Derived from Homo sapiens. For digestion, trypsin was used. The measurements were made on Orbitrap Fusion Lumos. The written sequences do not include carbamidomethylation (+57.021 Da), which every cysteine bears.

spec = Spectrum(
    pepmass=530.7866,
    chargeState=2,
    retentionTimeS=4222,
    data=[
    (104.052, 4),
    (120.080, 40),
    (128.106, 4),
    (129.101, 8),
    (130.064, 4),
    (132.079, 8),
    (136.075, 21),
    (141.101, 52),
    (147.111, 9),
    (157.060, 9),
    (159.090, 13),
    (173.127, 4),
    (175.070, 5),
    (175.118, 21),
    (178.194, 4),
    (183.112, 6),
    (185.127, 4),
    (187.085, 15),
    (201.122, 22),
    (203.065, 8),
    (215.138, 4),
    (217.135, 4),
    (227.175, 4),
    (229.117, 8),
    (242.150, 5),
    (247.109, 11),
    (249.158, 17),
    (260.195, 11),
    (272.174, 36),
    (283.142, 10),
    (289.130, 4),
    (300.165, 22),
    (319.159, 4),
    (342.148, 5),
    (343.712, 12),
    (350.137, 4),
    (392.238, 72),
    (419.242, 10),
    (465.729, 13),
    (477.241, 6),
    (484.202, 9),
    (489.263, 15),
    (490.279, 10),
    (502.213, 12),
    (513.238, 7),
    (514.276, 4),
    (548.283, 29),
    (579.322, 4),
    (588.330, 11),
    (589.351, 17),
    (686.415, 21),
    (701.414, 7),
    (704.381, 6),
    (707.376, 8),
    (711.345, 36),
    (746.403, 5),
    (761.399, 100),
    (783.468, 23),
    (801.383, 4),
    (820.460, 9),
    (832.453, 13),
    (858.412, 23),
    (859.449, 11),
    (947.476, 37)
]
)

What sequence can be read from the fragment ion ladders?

With m/z 530.7866 and charge 2+, the precursor has a neutral mass of 1059.559 Da.

Series: y; read from: C-terminus; start: water plus a proton (19.018):
y1 147.111: +128.093 = K
y2 260.195: +113.084 = L/I
y4 490.279: +230.084 = tentatively E + T, order unknown
y5 589.351: +99.072 = V
y6 704.381: +115.030 = D
y7 761.399: +57.018 = G
y8 947.476: +186.077 = W
Remainder from the last y ion to MH+: 113.09 = L/I

Combined: LWGDV{230.084}LK. These steps give only the mass of each gap. I and L are not distinguished.

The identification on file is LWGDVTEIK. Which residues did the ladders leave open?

- TE: calculated 230.090, observed 230.084
Total: 1059.560 Da calculated, 1059.559 Da from the precursor.

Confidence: 0.99
Assigned peaks:
ion	m/z
y1+	147.111
y2+	260.195
y4+	490.279
y5+	589.351
y6+	704.381
y7+	761.399
y8+	947.476
b2+	300.165
y1-H2O+	129.101
y8-NH3++	465.729
a2+	272.174
W immonium	159.090